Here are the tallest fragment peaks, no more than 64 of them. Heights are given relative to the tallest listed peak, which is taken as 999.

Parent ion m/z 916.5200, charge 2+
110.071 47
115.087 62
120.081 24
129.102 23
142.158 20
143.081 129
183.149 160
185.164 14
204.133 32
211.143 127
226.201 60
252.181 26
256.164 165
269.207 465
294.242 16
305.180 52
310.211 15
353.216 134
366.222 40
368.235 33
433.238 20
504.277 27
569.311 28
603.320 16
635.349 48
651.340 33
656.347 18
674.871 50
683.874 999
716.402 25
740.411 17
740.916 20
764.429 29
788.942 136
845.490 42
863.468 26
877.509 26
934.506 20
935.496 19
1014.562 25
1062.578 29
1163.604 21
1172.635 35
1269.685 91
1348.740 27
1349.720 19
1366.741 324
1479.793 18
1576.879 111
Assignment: [Carbamyl]-VIPLPPGTHLLFAQTGK 99%
Precursor error: -5.5 ppm | Explained intensity: 77% | Backbone bonds with an ion: 14 of 16 | From protein: Nidogen-1 (NID1, P14543) | Location: 937-953 | Species: Homo sapiens | Precursor neutral mass: 1831.025 Da | Order taken from the database: G7-T8, G16-K17
Ions assigned:
imm H 110.07
a1 115.09
imm F 120.08
y1-H2O 129.10
b1 143.08
int IP-CO 183.15
y2 204.13
int IP 211.14
b2 256.16
y3 305.18
b3 353.22
y4 433.24
y5 504.28
int PPGTHL 603.32
y12++ 635.35
y6 651.34
y13-H2O++ 674.87
y13++ 683.87
y14++ 740.41
y14++ 13C 740.92
y7 764.43
y15++ 788.94
y16++ 845.49
y8 877.51
y9 1014.56
y11 1172.64
y12 1269.69
y13-H2O 1348.74
y13-NH3 1349.72
y13 1366.74
y15 1576.88

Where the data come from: Sample species: Homo sapiens. Experimental condition: material: cultured cells; method: SILAC triplex (light, medium, heavy), Q Exactive HCD DDA; mixed cell types: embryonic stem cells, embryonic stem cell-derived MSC, bone marrow-derived MSC; extract: chromatin-bound protein fraction; fraction: 10. Fragmented using HCD.